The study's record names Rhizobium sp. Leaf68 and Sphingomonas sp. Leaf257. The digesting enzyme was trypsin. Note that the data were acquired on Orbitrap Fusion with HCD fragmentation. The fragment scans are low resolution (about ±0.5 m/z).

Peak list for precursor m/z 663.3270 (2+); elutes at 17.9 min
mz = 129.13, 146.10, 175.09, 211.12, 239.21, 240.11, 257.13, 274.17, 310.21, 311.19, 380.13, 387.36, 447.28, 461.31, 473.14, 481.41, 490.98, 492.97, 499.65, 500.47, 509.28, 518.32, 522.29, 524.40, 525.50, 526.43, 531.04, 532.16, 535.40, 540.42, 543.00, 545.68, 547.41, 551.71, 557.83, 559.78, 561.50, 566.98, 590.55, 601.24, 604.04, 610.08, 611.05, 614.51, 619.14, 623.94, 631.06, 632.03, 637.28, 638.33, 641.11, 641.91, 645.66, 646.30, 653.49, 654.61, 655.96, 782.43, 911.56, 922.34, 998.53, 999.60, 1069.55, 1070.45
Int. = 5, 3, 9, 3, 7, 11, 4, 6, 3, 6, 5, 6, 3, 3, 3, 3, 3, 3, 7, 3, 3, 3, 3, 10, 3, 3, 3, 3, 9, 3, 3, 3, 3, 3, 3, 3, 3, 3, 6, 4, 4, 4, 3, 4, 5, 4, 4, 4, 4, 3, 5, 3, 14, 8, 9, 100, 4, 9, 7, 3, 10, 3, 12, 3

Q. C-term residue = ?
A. It is arginine (R).

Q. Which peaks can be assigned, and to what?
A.
y1 175.09
b2-H2O 239.21
b2-NH3 240.11
b2 257.13
y2 274.17
b3-H2O 310.21
b3-NH3 311.19
y3 387.36
y4 524.40
y4 13C 525.50
y9 2+ 535.40
y5 653.49
prec-H2O 2+ 654.61
y6 782.43
y7 911.56
b8-NH3 922.34
y8 998.53
y8 13C 999.60
y9 1069.55
y9 13C 1070.45

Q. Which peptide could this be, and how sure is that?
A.
  QQASEEEHIVR - high

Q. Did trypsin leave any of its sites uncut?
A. Missed sites: 0.

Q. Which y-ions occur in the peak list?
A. y1, y2, y3, y4, y5, y6, y7, y8 and y9.